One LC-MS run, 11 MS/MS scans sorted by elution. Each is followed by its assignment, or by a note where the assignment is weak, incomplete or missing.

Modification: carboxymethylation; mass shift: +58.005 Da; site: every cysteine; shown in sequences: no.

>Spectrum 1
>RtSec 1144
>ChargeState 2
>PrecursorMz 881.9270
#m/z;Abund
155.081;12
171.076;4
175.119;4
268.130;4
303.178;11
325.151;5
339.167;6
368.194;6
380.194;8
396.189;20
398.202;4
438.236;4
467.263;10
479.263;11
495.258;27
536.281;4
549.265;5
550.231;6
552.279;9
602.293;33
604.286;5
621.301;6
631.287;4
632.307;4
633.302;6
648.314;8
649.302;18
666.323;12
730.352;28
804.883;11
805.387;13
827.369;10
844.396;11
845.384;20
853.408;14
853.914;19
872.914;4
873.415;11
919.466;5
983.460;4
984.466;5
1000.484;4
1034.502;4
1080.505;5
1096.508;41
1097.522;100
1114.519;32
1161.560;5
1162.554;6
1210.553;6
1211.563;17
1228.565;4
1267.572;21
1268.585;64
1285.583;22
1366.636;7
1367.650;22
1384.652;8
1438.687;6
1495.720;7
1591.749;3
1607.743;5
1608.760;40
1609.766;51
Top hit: GPP[Oxidation]GAVGNPGVNGAP[Oxidation]GEAGR, 75%
Fragment assignments: b2+ = 155.08, internal-P[Oxidation]G = 171.08, y1+ = 175.12, b3+ = 268.13, y3+ = 303.18, b4+ = 325.15, internal-PP[Oxidation]GA = 339.17, a5+ = 368.19, b5+ = 396.19, internal-P[Oxidation]GAVG = 398.20, internal-PP[Oxidation]GAV = 438.24, a6+ = 467.26, b6+ = 495.26, y12++ = 549.27, b7+ = 552.28, y6+ = 602.29, b8-H2O+ = 648.31, b8-NH3+ = 649.30, b8+ = 666.32, y8+ = 730.35, y18++ = 804.88, y18++ M+1 = 805.39, y9-NH3+ = 827.37, y9+ = 844.40, y19++ = 853.41, y19++ M+1 = 853.91, precursor-H2O++ = 872.91, precursor-NH3++ = 873.42, b11+ = 919.47, y11-NH3+ = 983.46, y11-NH3+ M+1 = 984.47, y11+ = 1000.48, y12-NH3+ = 1080.51, y12+ = 1097.52, b14+ = 1161.56, b14+ M+1 = 1162.55, y13+ = 1211.56, y14+ = 1268.59, y15+ = 1367.65, y16+ = 1438.69, y17+ = 1495.72, y18-NH3+ = 1591.75, y18+ = 1608.76, y18+ M+1 = 1609.77

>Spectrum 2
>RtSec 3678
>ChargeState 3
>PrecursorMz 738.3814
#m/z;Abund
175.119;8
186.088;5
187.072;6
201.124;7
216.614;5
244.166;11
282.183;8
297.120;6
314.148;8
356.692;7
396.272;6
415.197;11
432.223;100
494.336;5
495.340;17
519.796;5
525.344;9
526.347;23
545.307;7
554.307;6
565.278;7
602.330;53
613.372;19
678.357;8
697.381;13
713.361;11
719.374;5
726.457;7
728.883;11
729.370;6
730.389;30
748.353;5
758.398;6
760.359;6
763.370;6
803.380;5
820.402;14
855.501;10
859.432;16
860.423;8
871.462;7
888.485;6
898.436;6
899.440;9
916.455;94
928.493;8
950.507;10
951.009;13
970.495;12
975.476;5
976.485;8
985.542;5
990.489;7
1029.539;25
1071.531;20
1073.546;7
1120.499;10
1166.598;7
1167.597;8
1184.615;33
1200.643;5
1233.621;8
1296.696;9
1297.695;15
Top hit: GAQGPPGPTGPPGLIGEQGIP[Oxidation]GSR, 70%
Fragment assignments: y1+ = 175.12, internal-QG = 186.09, internal-GE = 187.07, y4++ = 216.61, b4-NH3+ = 297.12, b4+ = 314.15, y7-H2O++ = 356.69, y4-NH3+ = 415.20, y4+ = 432.22, y5+ = 545.31, b7+ = 565.28, y6+ = 602.33, y14++ = 697.38, y7-NH3+ = 713.36, y7+ = 730.39, b10-NH3+ = 803.38, b10+ = 820.40, y8+ = 859.43, y9-H2O+ = 898.44, b11-H2O+ = 899.44, y9+ = 916.46, y20++ = 950.51, y20++ M+1 = 951.01, y21-NH3++ = 970.50, y10+ = 1029.54, b13+ = 1071.53, b14-H2O+ = 1166.60, b14-NH3+ = 1167.60, b14+ = 1184.62, y13+ = 1296.70, b15+ = 1297.70

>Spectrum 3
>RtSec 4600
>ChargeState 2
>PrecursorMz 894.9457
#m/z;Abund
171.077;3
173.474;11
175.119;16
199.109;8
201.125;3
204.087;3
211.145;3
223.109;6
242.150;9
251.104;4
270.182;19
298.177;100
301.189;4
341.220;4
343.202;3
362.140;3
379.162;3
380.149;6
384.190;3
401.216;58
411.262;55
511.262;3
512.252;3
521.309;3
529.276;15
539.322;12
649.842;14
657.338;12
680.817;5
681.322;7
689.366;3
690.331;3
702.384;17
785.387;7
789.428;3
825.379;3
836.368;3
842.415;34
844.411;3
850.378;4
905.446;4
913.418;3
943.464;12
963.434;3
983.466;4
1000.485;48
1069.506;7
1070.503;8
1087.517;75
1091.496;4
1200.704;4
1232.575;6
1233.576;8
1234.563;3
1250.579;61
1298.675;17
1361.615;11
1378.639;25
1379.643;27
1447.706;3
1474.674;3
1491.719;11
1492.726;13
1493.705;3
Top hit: [Formyl]-VAVLQYSGTGQQQPER, 90%
Modifications: formylation on the N-terminus | Monoisotopic mass: 1787.8802 Da | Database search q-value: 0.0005 | Stretches of unproven order: V1-A2, P14-E15
Fragment assignments: y1+ = 175.12, b2+ = 199.11, internal-YS-CO = 223.11, internal-LQ = 242.15, internal-YS = 251.10, a3+ = 270.18, b3+ = 298.18, internal-VLQ = 341.22, internal-QYS = 379.16, y3-NH3+ = 384.19, y3+ = 401.22, b4+ = 411.26, y4-H2O+ = 511.26, y4-NH3+ = 512.25, b5-H2O+ = 521.31, y4+ = 529.28, b5+ = 539.32, y5+ = 657.34, y12-H2O++ = 680.82, y12-H2O++ M+1 = 681.32, b6+ = 702.38, y6+ = 785.39, y7+ = 842.42, y8+ = 943.46, y9-NH3+ = 983.47, y9+ = 1000.49, y10-H2O+ = 1069.51, y10-H2O+ M+1 = 1070.50, y10+ = 1087.52, y11-H2O+ = 1232.58, y11-H2O+ M+1 = 1233.58, y11+ = 1250.58, y12-NH3+ = 1361.62, y12+ = 1378.64, y12+ M+1 = 1379.64, y13+ = 1491.72, y13+ M+1 = 1492.73

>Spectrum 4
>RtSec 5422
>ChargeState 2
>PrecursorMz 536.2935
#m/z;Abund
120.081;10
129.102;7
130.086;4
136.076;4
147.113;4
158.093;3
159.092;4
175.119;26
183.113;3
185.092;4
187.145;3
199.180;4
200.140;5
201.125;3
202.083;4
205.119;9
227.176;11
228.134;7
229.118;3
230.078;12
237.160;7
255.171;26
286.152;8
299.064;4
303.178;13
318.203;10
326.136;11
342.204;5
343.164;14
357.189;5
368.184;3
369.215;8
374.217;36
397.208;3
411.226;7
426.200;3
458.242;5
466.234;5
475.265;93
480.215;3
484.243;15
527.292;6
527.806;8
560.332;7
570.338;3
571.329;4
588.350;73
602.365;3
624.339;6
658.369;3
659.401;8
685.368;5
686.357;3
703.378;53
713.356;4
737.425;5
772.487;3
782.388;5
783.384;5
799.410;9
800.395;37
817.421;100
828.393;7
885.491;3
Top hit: [Formyl]-LINDLTAQR, 90%
Modifications: formylation on the N-terminus | Monoisotopic mass: 1070.5720 Da | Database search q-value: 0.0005 | Stretches of unproven order: L1-I2
Fragment assignments: y1-NH3+ = 158.09, y1+ = 175.12, internal-IN-CO = 200.14, internal-DL-CO = 201.13, internal-ND-CO = 202.08, a2+ = 227.18, internal-IN = 228.13, internal-DL = 229.12, internal-ND = 230.08, b2-H2O+ = 237.16, b2+ = 255.17, y2-NH3+ = 286.15, y2+ = 303.18, internal-IND = 343.16, y3-NH3+ = 357.19, b3+ = 369.22, y3+ = 374.22, y4-NH3+ = 458.24, b4-H2O+ = 466.23, y4+ = 475.27, b4+ = 484.24, precursor-H2O++ = 527.29, y5-H2O+ = 570.34, y5-NH3+ = 571.33, y5+ = 588.35, y6-H2O+ = 685.37, y6-NH3+ = 686.36, y6+ = 703.38, y7-H2O+ = 799.41, y7-NH3+ = 800.40, y7+ = 817.42

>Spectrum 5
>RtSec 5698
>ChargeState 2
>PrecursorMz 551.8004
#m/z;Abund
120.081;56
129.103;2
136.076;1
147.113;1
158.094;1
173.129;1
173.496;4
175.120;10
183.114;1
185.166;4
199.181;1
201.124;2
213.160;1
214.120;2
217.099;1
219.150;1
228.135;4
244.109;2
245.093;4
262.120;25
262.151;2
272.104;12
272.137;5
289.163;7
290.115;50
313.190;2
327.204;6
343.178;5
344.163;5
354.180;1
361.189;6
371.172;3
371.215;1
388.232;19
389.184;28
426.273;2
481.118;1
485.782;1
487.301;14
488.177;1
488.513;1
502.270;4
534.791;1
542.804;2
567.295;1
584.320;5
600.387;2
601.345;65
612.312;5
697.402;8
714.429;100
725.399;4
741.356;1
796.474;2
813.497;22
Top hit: [Formyl]-NFVINVVNR, 85%
Modifications: formylation on the N-terminus | Monoisotopic mass: 1101.5931 Da | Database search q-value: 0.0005 | Stretches of unproven order: N1-F2
Fragment assignments: imm(F) = 120.08, y1-NH3+ = 158.09, y1+ = 175.12, internal-VI-CO = 185.17, internal-VI = 213.16, internal-NV = 214.12, internal-IN = 228.14, a2+ = 262.12, b2-H2O+ = 272.10, y2-NH3+ = 272.14, y2+ = 289.16, b2+ = 290.12, internal-NVV = 313.19, internal-VIN = 327.20, a3+ = 361.19, b3-H2O+ = 371.17, y3+ = 388.23, b3+ = 389.18, internal-VINV = 426.27, y4+ = 487.30, b4+ = 502.27, precursor-H2O++ = 542.80, y5-NH3+ = 584.32, y5+ = 601.35, y6-NH3+ = 697.40, y6+ = 714.43, y7-NH3+ = 796.47, y7+ = 813.50

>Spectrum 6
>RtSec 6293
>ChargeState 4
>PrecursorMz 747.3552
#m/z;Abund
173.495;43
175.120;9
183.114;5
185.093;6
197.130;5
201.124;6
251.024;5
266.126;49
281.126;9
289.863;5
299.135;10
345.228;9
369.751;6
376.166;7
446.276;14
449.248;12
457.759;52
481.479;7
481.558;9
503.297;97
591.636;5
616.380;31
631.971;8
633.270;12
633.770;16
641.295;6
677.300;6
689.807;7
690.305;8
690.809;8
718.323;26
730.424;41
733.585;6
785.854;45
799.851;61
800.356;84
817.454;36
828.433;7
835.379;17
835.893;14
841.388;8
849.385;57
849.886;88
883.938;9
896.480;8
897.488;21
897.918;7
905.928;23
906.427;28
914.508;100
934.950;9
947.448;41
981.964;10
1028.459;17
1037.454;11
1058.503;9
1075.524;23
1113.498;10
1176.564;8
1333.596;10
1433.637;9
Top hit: unassigned

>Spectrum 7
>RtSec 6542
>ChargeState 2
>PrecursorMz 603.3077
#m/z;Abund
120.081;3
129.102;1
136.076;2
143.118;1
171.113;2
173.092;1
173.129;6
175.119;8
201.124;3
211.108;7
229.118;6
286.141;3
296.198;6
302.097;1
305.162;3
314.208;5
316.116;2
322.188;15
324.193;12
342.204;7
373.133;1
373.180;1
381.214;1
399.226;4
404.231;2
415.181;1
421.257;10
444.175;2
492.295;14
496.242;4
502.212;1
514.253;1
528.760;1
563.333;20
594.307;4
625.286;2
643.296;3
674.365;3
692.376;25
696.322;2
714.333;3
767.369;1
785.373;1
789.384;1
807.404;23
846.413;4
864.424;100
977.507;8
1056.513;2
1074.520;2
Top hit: [Formyl]-ISLGDEAAVFR, 55%; alternatively IS[Formyl]LGDEAAVFR, 30%
Fragment assignments, taking the likeliest candidate: imm(F) = 120.08, internal-LG-CO = 143.12, internal-LG = 171.11, y1+ = 175.12, a2+ = 201.12, b2-H2O+ = 211.11, b2+ = 229.12, internal-LGD = 286.14, internal-GDE = 302.10, y2-NH3+ = 305.16, a3+ = 314.21, internal-DEA = 316.12, y2+ = 322.19, b3-H2O+ = 324.19, b3+ = 342.20, b4-H2O+ = 381.21, b4+ = 399.23, y3-NH3+ = 404.23, internal-LGDE = 415.18, y3+ = 421.26, y4+ = 492.30, b5-H2O+ = 496.24, b5+ = 514.25, y5+ = 563.33, precursor-H2O++ = 594.31, b6-H2O+ = 625.29, b6+ = 643.30, y6-H2O+ = 674.37, y6+ = 692.38, b7-H2O+ = 696.32, b7+ = 714.33, b8+ = 785.37, y7+ = 807.40, y8-H2O+ = 846.41, y8+ = 864.42, y9+ = 977.51

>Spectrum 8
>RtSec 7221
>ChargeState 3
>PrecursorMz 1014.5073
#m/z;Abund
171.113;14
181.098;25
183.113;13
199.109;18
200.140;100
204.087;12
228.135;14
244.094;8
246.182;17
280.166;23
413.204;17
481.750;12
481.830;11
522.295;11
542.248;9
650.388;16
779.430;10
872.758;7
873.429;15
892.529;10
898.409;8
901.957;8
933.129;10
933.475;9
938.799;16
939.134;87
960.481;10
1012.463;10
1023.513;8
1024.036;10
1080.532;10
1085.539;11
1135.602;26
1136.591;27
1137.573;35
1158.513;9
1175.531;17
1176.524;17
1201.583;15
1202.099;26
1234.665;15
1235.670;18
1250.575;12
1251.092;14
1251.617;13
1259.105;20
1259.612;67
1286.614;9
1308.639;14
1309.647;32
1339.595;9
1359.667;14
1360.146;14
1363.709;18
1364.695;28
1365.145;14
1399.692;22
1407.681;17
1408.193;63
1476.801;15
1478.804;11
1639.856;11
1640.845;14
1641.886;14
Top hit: NIPTVNEN[Deamidated]LENYYLEVNELEKFEVK, 40%; alternatively NIPTVN[Deamidated]ENLENYYLEVNELEKFEVK, 30%; alternatively NIPTVNENLEN[Deamidated]YYLEVNELEKFEVK, 25%
Fragment assignments, taking the likeliest candidate: a2+ = 200.14, b2+ = 228.14, y2+ = 246.18, y4+ = 522.30, y5+ = 650.39, y6+ = 779.43, y7+ = 892.53, y14++ = 901.96, y23+++ = 938.80, y16++ = 1023.51, y9+ = 1135.60, y18++ = 1137.57, y19++ = 1202.10, y10+ = 1234.67, y10+ M+1 = 1235.67, y20-NH3++ = 1250.58, b21-H2O++ = 1251.62, y20++ = 1259.11, y21++ = 1308.64, y11+ = 1363.71, y23++ = 1407.68, y12+ = 1476.80, y13+ = 1639.86, y13+ M+1 = 1640.85

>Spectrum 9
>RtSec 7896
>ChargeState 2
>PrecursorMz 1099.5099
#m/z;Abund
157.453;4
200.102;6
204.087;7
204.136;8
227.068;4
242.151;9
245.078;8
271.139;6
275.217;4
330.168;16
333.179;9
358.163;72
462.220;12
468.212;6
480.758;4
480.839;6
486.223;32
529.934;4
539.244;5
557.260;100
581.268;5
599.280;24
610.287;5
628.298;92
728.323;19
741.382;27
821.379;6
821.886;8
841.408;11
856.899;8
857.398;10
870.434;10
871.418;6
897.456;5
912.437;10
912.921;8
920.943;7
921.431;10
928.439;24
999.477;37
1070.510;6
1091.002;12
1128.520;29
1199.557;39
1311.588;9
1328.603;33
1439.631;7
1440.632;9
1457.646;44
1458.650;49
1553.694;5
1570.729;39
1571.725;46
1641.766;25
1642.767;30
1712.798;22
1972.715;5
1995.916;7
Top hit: [Formyl]-SEIQAALEEAEASLEHEEGK, 40%; alternatively [Formyl]-SELQAALEEAEASLEHEEGK, 40%
Fragment assignments, taking the likeliest candidate: internal-QA = 200.10, y2+ = 204.14, b2-H2O+ = 227.07, internal-IQ = 242.15, b2+ = 245.08, internal-QAA = 271.14, a3+ = 330.17, y3+ = 333.18, b3+ = 358.16, y4+ = 462.22, b4-H2O+ = 468.21, b4+ = 486.22, b5-H2O+ = 539.24, b5+ = 557.26, y5-H2O+ = 581.27, y5+ = 599.28, b6-H2O+ = 610.29, b6+ = 628.30, y6+ = 728.32, b7+ = 741.38, y15++ = 821.38, y15++ M+1 = 821.89, y7+ = 841.41, y16++ = 856.90, y16++ M+1 = 857.40, b8+ = 870.43, y17++ = 920.94, y8+ = 928.44, b9+ = 999.48, b10+ = 1070.51, precursor-NH3++ = 1091.00, y10+ = 1128.52, b11+ = 1199.56, y12-NH3+ = 1311.59, y12+ = 1328.60, y13-H2O+ = 1439.63, y13-NH3+ = 1440.63, y13+ = 1457.65, y13+ M+1 = 1458.65, y14-NH3+ = 1553.69, y14+ = 1570.73, y14+ M+1 = 1571.73, y15+ = 1641.77, y15+ M+1 = 1642.77, y16+ = 1712.80

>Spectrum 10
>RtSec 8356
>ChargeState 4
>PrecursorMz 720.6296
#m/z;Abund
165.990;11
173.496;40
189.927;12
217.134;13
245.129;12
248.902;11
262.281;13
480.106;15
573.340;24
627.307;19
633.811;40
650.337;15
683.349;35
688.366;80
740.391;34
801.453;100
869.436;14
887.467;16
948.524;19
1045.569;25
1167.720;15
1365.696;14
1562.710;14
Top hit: LGDPAEYAHLAQVIIENPFLN[Deamidated]GEVIR, 90%
Modifications: deamidation on N21 | Monoisotopic mass: 2878.4865 Da | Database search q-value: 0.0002 | Stretches of unproven order: L1-Q12, I14-N17, G22-R26
Fragment assignments: internal-PF-CO = 217.13, internal-PF = 245.13, y5+ = 573.34, b12++ = 633.81, b13++ = 683.35, y6+ = 688.37, y7+ = 801.45, y8+ = 948.52, y9+ = 1045.57, b13+ = 1365.70

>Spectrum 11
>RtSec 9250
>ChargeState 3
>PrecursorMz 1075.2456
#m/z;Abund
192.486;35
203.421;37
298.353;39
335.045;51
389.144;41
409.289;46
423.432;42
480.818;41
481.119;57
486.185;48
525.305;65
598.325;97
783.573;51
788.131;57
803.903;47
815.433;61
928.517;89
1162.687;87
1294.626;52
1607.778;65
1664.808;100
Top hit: IQEQVPQLLLLLTAGPSEDSYLQAAN[Deamidated]ALAR, 40%; alternatively IQEQVPQLLLLLTAGPSEDSYLQ[Deamidated]AANALAR, 15%
Fragment assignments, taking the likeliest candidate: b5+ = 598.33, y15++ = 803.90, y8+ = 815.43, y9+ = 928.52, b10+ = 1162.69

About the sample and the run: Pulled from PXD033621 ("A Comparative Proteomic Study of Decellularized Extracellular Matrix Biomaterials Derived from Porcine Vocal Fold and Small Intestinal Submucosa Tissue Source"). Origin (species): Sus scrofa. Sample details: material: vocal fold; treatment: decellularized. The peptides result from digestion with trypsin. The data come from Orbitrap Fusion.